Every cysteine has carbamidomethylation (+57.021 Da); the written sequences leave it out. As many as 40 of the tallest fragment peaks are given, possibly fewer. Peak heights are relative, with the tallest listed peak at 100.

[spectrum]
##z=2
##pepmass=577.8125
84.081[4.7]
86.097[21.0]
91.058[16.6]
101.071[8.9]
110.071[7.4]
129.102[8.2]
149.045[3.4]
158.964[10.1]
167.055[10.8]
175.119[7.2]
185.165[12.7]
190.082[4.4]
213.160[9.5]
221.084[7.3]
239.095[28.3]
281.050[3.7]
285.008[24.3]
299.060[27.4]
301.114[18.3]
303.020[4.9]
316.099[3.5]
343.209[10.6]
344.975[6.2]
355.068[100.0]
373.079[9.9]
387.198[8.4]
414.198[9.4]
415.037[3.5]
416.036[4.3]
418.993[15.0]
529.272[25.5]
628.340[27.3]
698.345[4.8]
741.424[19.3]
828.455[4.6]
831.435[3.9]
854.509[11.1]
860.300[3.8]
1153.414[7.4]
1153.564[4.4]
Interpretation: DGQLLVGEPAR (confidence 99%)
Chemical formula: C49H83N15O17; Share of listed intensity explained: 30%; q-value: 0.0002; Taxon: Candidatus Nitrosocaldus; Neutral mass: 1153.610 Da; Stretches of unproven order: D1-Q3, G7-E8, P9-A10
Assignments:
* 86.097 = immonium L/I
* 101.071 = immonium Q
* 175.119 = y1
* 301.114 = b3
* 343.209 = y3
* 414.198 = b4
* 529.272 = y5
* 628.340 = y6
* 741.424 = y7
* 854.509 = y8

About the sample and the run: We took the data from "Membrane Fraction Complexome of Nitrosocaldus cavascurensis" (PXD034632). The specimen is from Candidatus Nitrosocaldus cavascurensis. The sample: material: cell membrane fraction; medium: freshwater medium with 1 mM ammonium chloride and 1 mM pyruvate; setting: bioreactor batch culture at 68 °C, pH 7.0; extract: n-dodecyl-beta-D-maltoside solubilized membrane proteins, blue-native PAGE gel bands. Cleavage enzyme: trypsin. Instrument used: Q Exactive HF. Processing: isotope clusters collapsed and converted to charge 1; other peaks left as measured.